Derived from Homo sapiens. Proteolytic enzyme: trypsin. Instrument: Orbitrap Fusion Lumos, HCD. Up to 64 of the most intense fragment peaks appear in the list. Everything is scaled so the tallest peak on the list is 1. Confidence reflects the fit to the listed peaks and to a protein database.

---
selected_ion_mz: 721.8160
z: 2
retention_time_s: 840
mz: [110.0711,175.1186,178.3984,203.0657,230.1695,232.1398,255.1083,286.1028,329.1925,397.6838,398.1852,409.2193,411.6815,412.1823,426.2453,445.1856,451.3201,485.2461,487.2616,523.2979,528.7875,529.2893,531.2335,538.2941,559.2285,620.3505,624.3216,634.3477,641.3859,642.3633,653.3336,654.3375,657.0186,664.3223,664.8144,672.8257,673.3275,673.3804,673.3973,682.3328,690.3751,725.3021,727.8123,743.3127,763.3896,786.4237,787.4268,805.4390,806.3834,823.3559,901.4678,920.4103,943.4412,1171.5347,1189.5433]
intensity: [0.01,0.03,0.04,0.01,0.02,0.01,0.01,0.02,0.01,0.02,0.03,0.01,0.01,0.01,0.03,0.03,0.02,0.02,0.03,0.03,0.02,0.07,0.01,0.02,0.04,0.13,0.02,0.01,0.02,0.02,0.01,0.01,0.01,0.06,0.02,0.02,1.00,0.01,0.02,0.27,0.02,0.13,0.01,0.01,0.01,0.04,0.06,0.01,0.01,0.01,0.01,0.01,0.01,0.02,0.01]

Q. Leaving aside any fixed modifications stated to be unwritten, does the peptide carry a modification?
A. Yes, the peptide bears acetylation on the N-terminus and phosphorylation on S6.

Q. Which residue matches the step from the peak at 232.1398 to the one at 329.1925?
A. The observed gap, 97.0527, agrees with the residue mass of proline (P), 97.0528.

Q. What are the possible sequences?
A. (+42.01)-MDRNPS(+79.97)PPPPGR
Posterior probability: 99%
Runners-up: nothing close

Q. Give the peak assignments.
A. 175.1186 y1; 232.1398 y2; 329.1925 y3; 426.2453 y4; 523.2979 y5; 620.3505 y6; 445.1856 b3; 559.2285 b4; 409.2193 y4-NH3; 786.4237 y8-H3PO4; 528.7875 y10-H3PO4²⁺; 725.3021 b6-H3PO4; 411.6815 b7-H3PO4²⁺; 531.2335 a4; 672.8257 precursor-H3PO4²⁺; 412.1823 b7-H3PO4²⁺ iso1

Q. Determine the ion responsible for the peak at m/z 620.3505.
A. The ion y6 gives the peak at m/z 620.3505; it corresponds to the last 6 residues (PPPPGR), charge 1+.

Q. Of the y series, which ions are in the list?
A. y1, y2, y3, y4, y5 and y6.